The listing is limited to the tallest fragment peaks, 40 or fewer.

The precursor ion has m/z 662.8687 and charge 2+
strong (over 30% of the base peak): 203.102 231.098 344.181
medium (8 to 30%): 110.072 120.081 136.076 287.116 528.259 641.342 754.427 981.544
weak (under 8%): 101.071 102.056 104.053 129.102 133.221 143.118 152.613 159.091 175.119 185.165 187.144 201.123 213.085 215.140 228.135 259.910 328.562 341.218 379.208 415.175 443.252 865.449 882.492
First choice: TEIVQLLLQHM
Match confidence: very high
Modifications: none
Neutral mass: 1323.723 Da
Termini: one end was not made by the enzyme
Residues whose order the peaks leave open: T1-E2, H10-M11
Assignments:
287.116 y2
415.175 y3
528.259 y4
641.342 y5
754.427 y6
882.492 y7
981.544 y8
231.098 b2
344.181 b3
443.252 b4
865.449 y7-NH3
213.085 b2-H2O
203.102 a2
228.135 int. VQ
341.218 int. IVQ
379.208 int. LQH
101.071 imm. Q
102.056 imm. E
104.053 imm. M
110.072 imm. H

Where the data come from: Taxon: Mus musculus. Conditions of this sample: material: brain. The proteins were cleaved with trypsin. Measurements were performed with Q Exactive as the instrument.